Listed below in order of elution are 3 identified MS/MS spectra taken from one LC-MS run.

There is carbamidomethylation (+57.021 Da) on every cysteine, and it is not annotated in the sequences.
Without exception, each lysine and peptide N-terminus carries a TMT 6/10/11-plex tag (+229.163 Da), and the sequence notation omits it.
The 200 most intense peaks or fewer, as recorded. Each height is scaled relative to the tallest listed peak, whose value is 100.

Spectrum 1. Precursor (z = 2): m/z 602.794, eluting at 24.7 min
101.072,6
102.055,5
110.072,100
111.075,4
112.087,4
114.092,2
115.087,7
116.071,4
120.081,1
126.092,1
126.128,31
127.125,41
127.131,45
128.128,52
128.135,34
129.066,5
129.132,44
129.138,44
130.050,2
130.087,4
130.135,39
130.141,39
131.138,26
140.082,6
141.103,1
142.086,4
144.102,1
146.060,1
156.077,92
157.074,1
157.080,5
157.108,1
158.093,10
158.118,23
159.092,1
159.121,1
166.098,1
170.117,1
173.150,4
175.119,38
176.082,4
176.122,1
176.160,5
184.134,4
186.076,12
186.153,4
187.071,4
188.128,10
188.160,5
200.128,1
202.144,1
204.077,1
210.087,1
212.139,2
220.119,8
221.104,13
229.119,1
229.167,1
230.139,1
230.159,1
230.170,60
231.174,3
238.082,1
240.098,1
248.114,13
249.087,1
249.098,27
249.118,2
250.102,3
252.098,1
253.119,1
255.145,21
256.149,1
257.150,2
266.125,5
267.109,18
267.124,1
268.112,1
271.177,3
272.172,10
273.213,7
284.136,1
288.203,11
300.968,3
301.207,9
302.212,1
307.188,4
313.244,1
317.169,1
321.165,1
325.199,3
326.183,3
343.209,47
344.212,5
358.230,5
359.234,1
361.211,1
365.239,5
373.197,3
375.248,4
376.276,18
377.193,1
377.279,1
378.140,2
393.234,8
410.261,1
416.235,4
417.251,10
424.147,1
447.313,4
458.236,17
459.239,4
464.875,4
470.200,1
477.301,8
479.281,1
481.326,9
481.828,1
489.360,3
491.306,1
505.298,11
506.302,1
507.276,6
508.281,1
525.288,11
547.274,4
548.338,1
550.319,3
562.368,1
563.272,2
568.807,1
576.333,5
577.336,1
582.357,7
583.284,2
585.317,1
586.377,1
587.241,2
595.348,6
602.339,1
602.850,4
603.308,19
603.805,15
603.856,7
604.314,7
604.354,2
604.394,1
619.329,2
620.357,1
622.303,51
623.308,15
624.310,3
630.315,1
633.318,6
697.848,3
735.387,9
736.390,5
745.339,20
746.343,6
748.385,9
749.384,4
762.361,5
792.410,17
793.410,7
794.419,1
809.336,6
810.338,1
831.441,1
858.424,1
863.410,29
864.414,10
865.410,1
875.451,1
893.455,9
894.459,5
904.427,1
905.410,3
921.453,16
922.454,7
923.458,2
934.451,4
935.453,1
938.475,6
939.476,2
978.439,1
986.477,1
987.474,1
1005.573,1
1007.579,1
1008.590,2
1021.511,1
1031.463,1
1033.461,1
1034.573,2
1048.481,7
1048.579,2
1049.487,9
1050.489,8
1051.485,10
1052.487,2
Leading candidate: YNDLGEQH (confidence 99%)
Molecular formula: C49[13C]4H78N13[15N]O18; Measured neutral mass: 1203.573 Da
Explained peaks: 101.072 is Imm-Q, 102.055 is Imm-E, 110.072 is Imm-H, 111.075 is Imm-H 13C, 126.128 is tag reporter, 127.125 is tag reporter, 127.131 is tag reporter, 128.128 is tag reporter, 128.135 is tag reporter, 129.132 is tag reporter, 129.138 is tag reporter, 130.135 is tag reporter, 130.141 is tag reporter, 131.138 is tag reporter, 156.077 is y1, 157.080 is y1 13C, 230.170 is cleaved tag, 231.174 is cleaved tag 13C, 266.125 is y2-H2O, 267.109 is y2-NH3, 268.112 is y2-NH3 13C, 284.136 is y2, 365.239 is a1, 393.234 is b1, 470.200 is y4, 479.281 is a2, 507.276 is b2, 508.281 is b2 13C, 583.284 is y5, 622.303 is b3, 623.308 is b3 13C, 624.310 is b3 13C2, 735.387 is b4, 736.390 is b4 13C, 792.410 is b5, 793.410 is b5 13C, 794.419 is b5 13C2, 893.455 is a6, 894.459 is a6 13C, 904.427 is b6-NH3, 921.453 is b6, 922.454 is b6 13C, 923.458 is b6 13C2

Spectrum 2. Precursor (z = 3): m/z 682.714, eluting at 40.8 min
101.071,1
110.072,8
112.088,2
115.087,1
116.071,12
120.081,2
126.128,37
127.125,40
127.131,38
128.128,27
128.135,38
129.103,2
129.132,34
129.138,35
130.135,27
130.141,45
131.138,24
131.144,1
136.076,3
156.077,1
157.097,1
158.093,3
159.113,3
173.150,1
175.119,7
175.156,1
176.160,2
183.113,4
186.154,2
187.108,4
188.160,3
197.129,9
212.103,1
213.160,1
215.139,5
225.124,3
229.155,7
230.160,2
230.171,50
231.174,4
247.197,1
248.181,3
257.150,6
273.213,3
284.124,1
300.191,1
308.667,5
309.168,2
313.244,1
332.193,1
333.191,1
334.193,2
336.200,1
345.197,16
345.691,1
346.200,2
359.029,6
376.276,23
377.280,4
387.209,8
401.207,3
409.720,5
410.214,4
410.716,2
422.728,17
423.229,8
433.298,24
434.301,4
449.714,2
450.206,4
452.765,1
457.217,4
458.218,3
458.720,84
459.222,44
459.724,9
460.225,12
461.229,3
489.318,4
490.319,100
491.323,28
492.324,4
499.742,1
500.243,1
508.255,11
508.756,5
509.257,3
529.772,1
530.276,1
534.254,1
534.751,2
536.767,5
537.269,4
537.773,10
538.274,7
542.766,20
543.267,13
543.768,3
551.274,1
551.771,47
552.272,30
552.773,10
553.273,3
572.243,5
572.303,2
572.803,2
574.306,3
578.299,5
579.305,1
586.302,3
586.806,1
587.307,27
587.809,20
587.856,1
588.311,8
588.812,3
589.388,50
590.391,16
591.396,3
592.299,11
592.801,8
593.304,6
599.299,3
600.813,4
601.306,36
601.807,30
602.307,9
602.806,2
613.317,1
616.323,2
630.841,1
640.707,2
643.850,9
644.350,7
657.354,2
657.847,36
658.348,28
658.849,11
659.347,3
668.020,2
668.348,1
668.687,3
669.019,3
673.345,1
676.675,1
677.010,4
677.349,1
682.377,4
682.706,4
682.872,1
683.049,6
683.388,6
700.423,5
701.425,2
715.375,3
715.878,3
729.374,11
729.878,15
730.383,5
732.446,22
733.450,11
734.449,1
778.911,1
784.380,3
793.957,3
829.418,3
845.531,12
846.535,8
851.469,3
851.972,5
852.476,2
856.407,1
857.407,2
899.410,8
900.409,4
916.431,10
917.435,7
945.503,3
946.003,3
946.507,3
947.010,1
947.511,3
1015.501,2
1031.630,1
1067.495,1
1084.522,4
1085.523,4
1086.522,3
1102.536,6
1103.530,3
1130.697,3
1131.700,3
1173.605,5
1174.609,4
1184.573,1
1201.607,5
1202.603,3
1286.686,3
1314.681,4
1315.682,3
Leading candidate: DDRGQDVSVLE(me)VGGK (confidence 90%)
Molecular formula: C81[13C]8H150N22[15N]2O30; Measured neutral mass: 2045.120 Da
Explained peaks: 101.071 is Imm-Q, 112.088 is Imm-R-NH3, 126.128 is tag reporter, 127.125 is tag reporter, 127.131 is tag reporter, 128.128 is tag reporter, 128.135 is tag reporter, 129.103 is internal VG-CO, 129.132 is tag reporter, 129.138 is tag reporter, 130.135 is tag reporter, 130.141 is tag reporter, 131.138 is tag reporter, 131.144 is tag reporter, 157.097 is internal VG, 159.113 is internal VS-CO, 187.108 is internal VS, 213.160 is internal VL, 229.155 is internal LE(me)-CO, 230.160 is internal LE(me)-CO 13C, 230.171 is cleaved tag, 231.174 is cleaved tag 13C, 257.150 is internal LE(me), 300.191 is internal SVL, 308.667 is b3^2+, 309.168 is b3^2+ 13C, 345.197 is b1, 346.200 is b1 13C, 376.276 is y1, 377.280 is y1 13C, 401.207 is b5^2+, 433.298 is y2, 434.301 is y2 13C, 449.714 is b6-H2O^2+, 450.206 is b6-NH3^2+, 457.217 is internal DRGQ, 458.720 is b6^2+, 459.222 is b6^2+ 13C, 459.724 is b6^2+ 13C2, 490.319 is y3, 491.323 is y3 13C, 492.324 is y3 13C2, 499.742 is b7-NH3^2+, 500.243 is b7-NH3^2+ 13C, 508.255 is b7^2+, 508.756 is b7^2+ 13C, 509.257 is b7^2+ 13C2, 542.766 is b8-H2O^2+, 543.267 is b8-H2O^2+ 13C, 543.768 is b8-H2O^2+ 13C2, 551.771 is b8^2+, 552.272 is b8^2+ 13C, 552.773 is b8^2+ 13C2, 553.273 is b8^2+ 13C3, 589.388 is y4, 590.391 is y4 13C, 591.396 is y4 13C2, 592.299 is b9-H2O^2+, 592.801 is b9-H2O^2+ 13C, 593.304 is b9-H2O^2+ 13C2, 599.299 is b3-NH3, 601.306 is b9^2+, 601.807 is b9^2+ 13C, 602.307 is b9^2+ 13C2, 602.806 is b9^2+ 13C3, 616.323 is b3, 657.847 is b10^2+, 658.348 is b10^2+ 13C, 658.849 is b10^2+ 13C2, 659.347 is b10^2+ 13C3, 673.345 is b4, 729.374 is b11^2+, 729.878 is b11^2+ 13C, 730.383 is b11^2+ 13C2, 732.446 is y5, 733.450 is y5 13C, 734.449 is y5 13C2, 778.911 is b12^2+, 784.380 is b5-NH3, 793.957 is y13^2+, 845.531 is y6, 846.535 is y6 13C, 851.469 is y14^2+, 851.972 is y14^2+ 13C, 852.476 is y14^2+ 13C2, 899.410 is b6-NH3, 900.409 is b6-NH3 13C, 916.431 is b6, 917.435 is b6 13C, 1015.501 is b7, 1031.630 is y8, 1084.522 is b8-H2O, 1085.523 is b8-H2O 13C, 1086.522 is b8-H2O 13C2, 1102.536 is b8, 1103.530 is b8 13C, 1130.697 is y9, 1131.700 is y9 13C, 1173.605 is a9, 1174.609 is a9 13C, 1184.573 is b9-NH3, 1201.607 is b9, 1202.603 is b9 13C, 1286.686 is a10, 1314.681 is b10, 1315.682 is b10 13C

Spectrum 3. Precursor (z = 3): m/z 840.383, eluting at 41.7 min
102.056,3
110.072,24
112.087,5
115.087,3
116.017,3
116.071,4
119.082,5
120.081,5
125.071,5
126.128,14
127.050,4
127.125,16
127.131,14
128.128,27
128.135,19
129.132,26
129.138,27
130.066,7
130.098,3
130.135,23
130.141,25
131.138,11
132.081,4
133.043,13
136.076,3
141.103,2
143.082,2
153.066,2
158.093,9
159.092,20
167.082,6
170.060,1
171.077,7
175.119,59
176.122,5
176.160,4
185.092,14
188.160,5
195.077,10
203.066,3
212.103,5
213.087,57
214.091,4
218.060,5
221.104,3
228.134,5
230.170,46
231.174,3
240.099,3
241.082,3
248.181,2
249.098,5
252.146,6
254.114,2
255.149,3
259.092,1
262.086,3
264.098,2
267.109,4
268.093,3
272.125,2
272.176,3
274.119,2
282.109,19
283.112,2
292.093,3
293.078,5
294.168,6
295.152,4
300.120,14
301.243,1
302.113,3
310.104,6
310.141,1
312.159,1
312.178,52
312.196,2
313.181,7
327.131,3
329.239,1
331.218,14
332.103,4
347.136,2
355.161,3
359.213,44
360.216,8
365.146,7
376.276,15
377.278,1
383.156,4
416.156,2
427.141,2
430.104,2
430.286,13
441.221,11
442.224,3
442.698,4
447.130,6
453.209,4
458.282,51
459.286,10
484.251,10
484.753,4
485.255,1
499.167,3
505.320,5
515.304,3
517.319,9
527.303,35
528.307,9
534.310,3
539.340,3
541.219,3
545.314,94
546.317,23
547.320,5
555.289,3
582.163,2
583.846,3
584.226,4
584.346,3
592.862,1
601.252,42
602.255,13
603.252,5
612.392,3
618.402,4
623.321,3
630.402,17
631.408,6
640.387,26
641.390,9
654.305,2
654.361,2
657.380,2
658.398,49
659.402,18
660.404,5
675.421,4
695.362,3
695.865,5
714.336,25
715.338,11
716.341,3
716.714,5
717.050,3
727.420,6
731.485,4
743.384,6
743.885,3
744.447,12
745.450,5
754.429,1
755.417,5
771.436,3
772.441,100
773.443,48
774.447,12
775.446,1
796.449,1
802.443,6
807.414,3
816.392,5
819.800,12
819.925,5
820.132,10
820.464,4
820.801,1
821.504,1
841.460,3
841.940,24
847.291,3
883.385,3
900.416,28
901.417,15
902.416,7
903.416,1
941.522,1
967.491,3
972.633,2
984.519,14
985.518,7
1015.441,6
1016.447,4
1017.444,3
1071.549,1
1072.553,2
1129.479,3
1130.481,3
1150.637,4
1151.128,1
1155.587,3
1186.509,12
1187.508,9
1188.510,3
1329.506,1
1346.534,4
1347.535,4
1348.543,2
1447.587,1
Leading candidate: EVSINPDSTCGNDWICEHR via the M+1 peak (confidence 99%)
Molecular formula: C101[13C]4H161N30[15N]O37S2; Measured neutral mass: 2518.127 Da (M+1 peak)
Explained peaks: 102.056 is Imm-E, 110.072 is Imm-H, 112.087 is Imm-R-NH3, 126.128 is tag reporter, 127.125 is tag reporter, 127.131 is tag reporter, 128.128 is tag reporter, 128.135 is tag reporter, 129.132 is tag reporter, 129.138 is tag reporter, 130.135 is tag reporter, 130.141 is tag reporter, 131.138 is tag reporter, 133.043 is Imm-C(cam), 158.093 is y1-NH3, 159.092 is Imm-W, 175.119 is y1, 176.122 is y1 13C, 185.092 is internal PD-CO, 203.066 is internal DS, 212.103 is internal NP, 213.087 is internal PD, 214.091 is internal PD 13C, 218.060 is internal CG, 228.134 is internal IN, 230.170 is cleaved tag, 231.174 is cleaved tag 13C, 249.098 is internal EH-H2O, 262.086 is internal TC, 267.109 is internal EH, 274.119 is internal DW-CO, 282.109 is internal PDS-H2O, 283.112 is internal PDS-H2O 13C, 294.168 is y2-H2O, 295.152 is y2-NH3, 300.120 is internal PDS, 302.113 is internal DW, 312.178 is y2, 313.181 is y2 13C, 327.131 is internal NPD, 331.218 is a1, 332.103 is internal CGN, 359.213 is b1, 360.216 is b1 13C, 416.156 is internal NDW, 427.141 is internal CEH, 430.286 is a2, 441.221 is y3, 442.224 is y3 13C, 447.130 is internal CGND, 458.282 is b2, 459.286 is b2 13C, 517.319 is a3, 527.303 is b3-H2O, 528.307 is b3-H2O 13C, 545.314 is b3, 546.317 is b3 13C, 547.320 is b3 13C2, 584.226 is y4-NH3, 601.252 is y4, 602.255 is y4 13C, 630.402 is a4, 631.408 is a4 13C, 640.387 is b4-H2O, 641.390 is b4-H2O 13C, 658.398 is b4, 659.402 is b4 13C, 660.404 is b4 13C2, 714.336 is y5, 715.338 is y5 13C, 716.341 is y5 13C2, 744.447 is a5, 745.450 is a5 13C, 754.429 is b5-H2O, 755.417 is b5-NH3, 772.441 is b5, 773.443 is b5 13C, 774.447 is b5 13C2, 775.446 is b5 13C3, 883.385 is y6-NH3, 900.416 is y6, 901.417 is y6 13C, 902.416 is y6 13C2, 903.416 is y6 13C3, 967.491 is b7-NH3, 984.519 is b7, 985.518 is b7 13C, 1015.441 is y7, 1016.447 is y7 13C, 1017.444 is y7 13C2, 1071.549 is b8, 1072.553 is b8 13C, 1129.479 is y8, 1130.481 is y8 13C, 1186.509 is y9, 1187.508 is y9 13C, 1188.510 is y9 13C2, 1329.506 is y10-NH3, 1346.534 is y10, 1347.535 is y10 13C, 1348.543 is y10 13C2, 1447.587 is y11

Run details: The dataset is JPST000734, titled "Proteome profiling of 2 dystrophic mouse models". Species sampled: Mus musculus. Recorded for this sample: strain: C57BL/6 background; material: tibialis anterior muscle; health: mixed: healthy and Duchenne muscular dystrophy models; multiplexed genotypes: wild type, mdx, mdx52 (3 mice each); fraction: IEF fraction 29. The proteins had been digested by trypsin. The peptide ions were fragmented by HCD; the mass spectrometer was Q Exactive.